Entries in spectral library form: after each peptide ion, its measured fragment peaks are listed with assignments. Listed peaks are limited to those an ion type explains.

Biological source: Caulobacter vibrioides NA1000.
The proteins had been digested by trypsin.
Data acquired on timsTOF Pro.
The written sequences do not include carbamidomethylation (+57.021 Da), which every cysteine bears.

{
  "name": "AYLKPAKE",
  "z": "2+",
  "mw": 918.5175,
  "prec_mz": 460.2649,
  "peaks": [[207.113,13,"a2"],[235.105,9,"b2"],[259.125,3,"y2-NH3"],[297.189,14,"int. KPA"],[334.210,3,"y6-H2O(2+)"],[347.191,4,"y3"],[348.194,5,"b3"],[416.231,4,"y7-NH3(2+)"],[425.285,9,"int. KPAK"],[444.243,100,"y4"],[554.330,13,"y5-H2O"],[555.316,4,"y5-NH3"],[572.338,71,"y5"],[644.372,9,"b6"],[667.408,10,"y6-H2O"],[685.423,91,"y6"],[772.464,6,"b7"],[848.487,26,"y7"]]
}
Estimated confidence: 0.99

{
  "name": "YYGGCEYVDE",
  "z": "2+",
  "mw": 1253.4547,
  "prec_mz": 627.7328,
  "peaks": [[245.073,62,"y2-H2O"],[263.085,100,"y2"],[299.136,32,"a2"],[453.142,17,"int. CEY"],[507.202,16,"y4-H2O"],[601.206,23,"b5"],[702.260,55,"a6"],[730.253,86,"b6"],[875.303,14,"b7-H2O"],[893.321,78,"b7"],[928.348,11,"y8"],[992.391,19,"b8"],[1107.410,15,"b9"]]
}
Estimated confidence: 0.98

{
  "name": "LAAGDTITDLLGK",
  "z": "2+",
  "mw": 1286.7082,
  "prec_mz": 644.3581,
  "peaks": [[256.164,11,"b3"],[345.139,10,"int. AGDT"],[430.297,15,"y4"],[430.756,14,"y8(2+)"],[543.288,11,"y11-H2O(2+)"],[587.813,15,"y12(2+)"],[642.344,33,"b7"],[646.374,100,"y6"],[759.453,16,"y7"],[860.504,38,"y8"],[975.531,27,"y9"],[1032.557,98,"y10"],[1103.582,35,"y11"],[1104.591,45,"y11+i"],[1174.618,12,"y12"]]
}
Estimated confidence: 0.99

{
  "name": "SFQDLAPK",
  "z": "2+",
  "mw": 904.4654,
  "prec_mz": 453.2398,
  "peaks": [[235.109,5,"b2"],[244.166,27,"y2"],[315.199,12,"y3"],[357.175,11,"int. QDL"],[401.209,25,"y7-NH3(2+)"],[409.721,13,"y7(2+)"],[428.213,15,"int. QDLA"],[428.291,13,"y4"],[478.190,5,"b4"],[543.314,26,"y5"],[644.313,4,"b6-H2O"],[671.370,100,"y6"],[800.438,8,"y7-H2O"]]
}
Estimated confidence: 0.99

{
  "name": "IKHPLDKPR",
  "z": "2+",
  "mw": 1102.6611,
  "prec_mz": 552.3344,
  "peaks": [[242.185,3,"b2"],[361.238,12,"b3-H2O"],[379.245,9,"b3"],[400.266,5,"y3"],[422.744,6,"y7-H2O(2+)"],[431.746,18,"y7(2+)"],[543.826,6,"prec-NH3(2+)"],[589.377,1,"b5"],[628.371,4,"y5"],[704.408,3,"b6"],[707.413,3,"y6-H2O"],[725.428,100,"y6"],[862.486,53,"y7"],[1103.664,95,"prec"]]
}
Estimated confidence: 0.95